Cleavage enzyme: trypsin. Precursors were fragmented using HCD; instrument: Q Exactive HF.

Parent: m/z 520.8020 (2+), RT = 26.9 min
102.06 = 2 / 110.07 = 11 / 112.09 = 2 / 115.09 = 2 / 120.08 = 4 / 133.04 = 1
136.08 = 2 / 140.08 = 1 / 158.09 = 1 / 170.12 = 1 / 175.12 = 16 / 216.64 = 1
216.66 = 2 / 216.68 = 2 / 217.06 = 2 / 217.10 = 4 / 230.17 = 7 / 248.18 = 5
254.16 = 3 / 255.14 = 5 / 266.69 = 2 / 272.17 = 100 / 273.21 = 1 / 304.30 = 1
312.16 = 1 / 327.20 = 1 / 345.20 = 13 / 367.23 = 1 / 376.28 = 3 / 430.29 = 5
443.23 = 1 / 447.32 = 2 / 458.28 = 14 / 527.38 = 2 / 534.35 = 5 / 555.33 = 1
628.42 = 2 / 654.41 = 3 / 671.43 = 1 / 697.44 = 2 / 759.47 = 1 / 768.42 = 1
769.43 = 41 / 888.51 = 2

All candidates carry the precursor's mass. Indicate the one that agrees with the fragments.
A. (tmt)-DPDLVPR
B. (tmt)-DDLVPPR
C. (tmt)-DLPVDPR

Choice C, (tmt)-DLPVDPR.

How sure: probable
Peak identities:
112.09 → immonium R-NH3
158.09 → y1-NH3
175.12 → y1
230.17 → intact tag
254.16 → y2-H2O
255.14 → y2-NH3
272.17 → y2
312.16 → int PVD
345.20 → b1
430.29 → a2
458.28 → b2
555.33 → b3
654.41 → b4
769.43 → b5
Probable co-eluting peptide: (tmt)-VVVTMEHSAK(tmt), 3+, precursor 520.31. Ions: y2 447.32, b3 527.38, y3 534.35, b4 628.42, b5 759.47, b6 888.51